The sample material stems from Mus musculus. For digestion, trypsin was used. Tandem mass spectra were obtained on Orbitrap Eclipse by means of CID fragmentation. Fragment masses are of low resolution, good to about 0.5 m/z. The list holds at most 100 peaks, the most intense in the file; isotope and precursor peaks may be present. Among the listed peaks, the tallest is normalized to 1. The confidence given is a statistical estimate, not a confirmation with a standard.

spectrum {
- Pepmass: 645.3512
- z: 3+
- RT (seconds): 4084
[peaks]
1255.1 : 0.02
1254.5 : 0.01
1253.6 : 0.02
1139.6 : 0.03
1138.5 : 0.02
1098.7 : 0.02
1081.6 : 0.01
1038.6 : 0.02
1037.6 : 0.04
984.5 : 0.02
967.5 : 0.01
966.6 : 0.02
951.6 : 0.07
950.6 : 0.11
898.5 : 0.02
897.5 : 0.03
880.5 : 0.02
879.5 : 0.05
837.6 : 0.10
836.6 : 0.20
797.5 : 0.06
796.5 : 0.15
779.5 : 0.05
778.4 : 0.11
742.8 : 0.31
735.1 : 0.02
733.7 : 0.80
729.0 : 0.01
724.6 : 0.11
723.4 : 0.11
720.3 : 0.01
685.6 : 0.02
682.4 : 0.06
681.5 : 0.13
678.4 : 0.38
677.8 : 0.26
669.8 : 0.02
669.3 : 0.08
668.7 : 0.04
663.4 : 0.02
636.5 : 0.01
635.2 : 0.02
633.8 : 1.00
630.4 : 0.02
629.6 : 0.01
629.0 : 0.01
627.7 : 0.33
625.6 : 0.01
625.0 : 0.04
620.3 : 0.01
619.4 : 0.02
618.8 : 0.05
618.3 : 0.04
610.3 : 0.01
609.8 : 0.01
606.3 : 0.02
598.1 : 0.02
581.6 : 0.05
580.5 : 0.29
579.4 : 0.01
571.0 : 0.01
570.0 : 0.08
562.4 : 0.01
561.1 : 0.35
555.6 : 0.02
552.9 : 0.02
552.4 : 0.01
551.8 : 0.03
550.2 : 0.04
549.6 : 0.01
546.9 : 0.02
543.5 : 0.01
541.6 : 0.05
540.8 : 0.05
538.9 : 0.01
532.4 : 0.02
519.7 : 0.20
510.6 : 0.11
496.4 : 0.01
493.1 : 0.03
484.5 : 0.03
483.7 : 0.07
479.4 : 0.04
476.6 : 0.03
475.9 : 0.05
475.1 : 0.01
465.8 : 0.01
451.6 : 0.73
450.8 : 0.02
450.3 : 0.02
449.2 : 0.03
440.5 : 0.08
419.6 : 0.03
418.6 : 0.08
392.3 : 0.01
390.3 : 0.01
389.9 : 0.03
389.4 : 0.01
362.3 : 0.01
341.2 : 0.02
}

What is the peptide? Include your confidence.
(tmtpro)-SSPFINSTDTEK(tmtpro)
Posterior probability: 0.99

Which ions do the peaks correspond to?
451.6 (y1), 475.9 (b6++), 479.4 (b2), 493.1 (y6++), 510.6 (b7-H2O++), 519.7 (b7++), 561.1 (b8-H2O++), 570.0 (b8++), 580.5 (y2), 581.6 (y2 iso1), 627.7 (b9++), 677.8 (b10++), 681.5 (y3), 682.4 (y3 iso1), 723.4 (b4), 733.7 (b11-H2O++), 742.8 (b11++), 778.4 (y4-H2O), 796.5 (y4), 797.5 (y4 iso1), 836.6 (b5), 837.6 (b5 iso1), 897.5 (y5), 950.6 (b6), 951.6 (b6 iso1), 966.6 (y6-H2O), 967.5 (y6-H2O iso1), 984.5 (y6), 1037.6 (b7), 1038.6 (b7 iso1)

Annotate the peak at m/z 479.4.
The signal at m/z 479.4 is annotated b2: the first 2 residues (SS), charge 1+.

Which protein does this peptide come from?
Solute carrier family 12 member 5 (Slc12a5, Q91V14), residues 48 to 59.

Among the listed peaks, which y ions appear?
y1, y2, y3, y4, y5 and y6.